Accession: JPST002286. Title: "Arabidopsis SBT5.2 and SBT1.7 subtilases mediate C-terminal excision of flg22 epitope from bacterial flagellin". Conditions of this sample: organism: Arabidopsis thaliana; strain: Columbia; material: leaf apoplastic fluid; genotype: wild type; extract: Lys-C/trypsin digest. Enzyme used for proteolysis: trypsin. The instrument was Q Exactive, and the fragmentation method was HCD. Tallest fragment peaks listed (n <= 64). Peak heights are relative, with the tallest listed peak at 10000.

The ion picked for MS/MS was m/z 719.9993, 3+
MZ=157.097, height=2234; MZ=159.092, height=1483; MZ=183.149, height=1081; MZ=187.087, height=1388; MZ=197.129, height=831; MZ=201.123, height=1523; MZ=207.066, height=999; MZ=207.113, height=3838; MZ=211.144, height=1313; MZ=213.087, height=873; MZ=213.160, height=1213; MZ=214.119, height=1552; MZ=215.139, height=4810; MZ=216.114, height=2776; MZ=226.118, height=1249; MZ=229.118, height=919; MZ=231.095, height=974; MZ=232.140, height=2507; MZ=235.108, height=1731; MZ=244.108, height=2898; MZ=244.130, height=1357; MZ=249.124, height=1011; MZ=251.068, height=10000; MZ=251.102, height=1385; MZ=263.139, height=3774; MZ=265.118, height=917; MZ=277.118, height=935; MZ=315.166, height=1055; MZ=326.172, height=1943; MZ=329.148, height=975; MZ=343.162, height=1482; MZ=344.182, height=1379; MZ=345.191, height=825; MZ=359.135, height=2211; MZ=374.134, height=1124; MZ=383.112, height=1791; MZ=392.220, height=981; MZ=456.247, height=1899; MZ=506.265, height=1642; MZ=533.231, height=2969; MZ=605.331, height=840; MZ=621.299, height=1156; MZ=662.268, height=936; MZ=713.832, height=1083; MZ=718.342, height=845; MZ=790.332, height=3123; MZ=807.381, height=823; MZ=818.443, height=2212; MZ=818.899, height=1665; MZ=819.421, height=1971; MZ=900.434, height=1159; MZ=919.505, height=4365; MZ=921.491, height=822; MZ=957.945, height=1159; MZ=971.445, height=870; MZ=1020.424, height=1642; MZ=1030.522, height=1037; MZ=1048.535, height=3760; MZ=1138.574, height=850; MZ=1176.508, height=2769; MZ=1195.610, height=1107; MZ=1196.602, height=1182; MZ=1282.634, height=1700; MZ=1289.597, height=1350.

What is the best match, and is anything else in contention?
GWDYPLHLGVTEAGEGEDGR
Certainty: 0.99
Next best: none

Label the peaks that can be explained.
imm(W): 159.09
a2+: 216.11
y2+: 232.14
b2+: 244.11
b3+: 359.14
y5+: 533.23
y6+: 662.27
y14++: 713.83
y8+: 790.33
y16++: 818.90
y17++: 900.43
y18++: 957.95
y10+: 1020.42
b10+: 1138.57
y12+: 1176.51
y13+: 1289.60

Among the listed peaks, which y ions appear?
y2, y5, y6, y8, y10, y12, y13, y14, y16, y17 and y18.

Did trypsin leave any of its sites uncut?
No site was missed.

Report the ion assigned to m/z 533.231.
Identity of m/z 533.231: y5+ - the last 5 residues (GEDGR), charge 1+.

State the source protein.
4-hydroxy-3-methylbut-2-en-1-yl diphosphate synthase (ferredoxin), chloroplastic (ISPG, F4K0E8, Arabidopsis thaliana), residues 303 to 322; it is shared, with other genes numbering 8.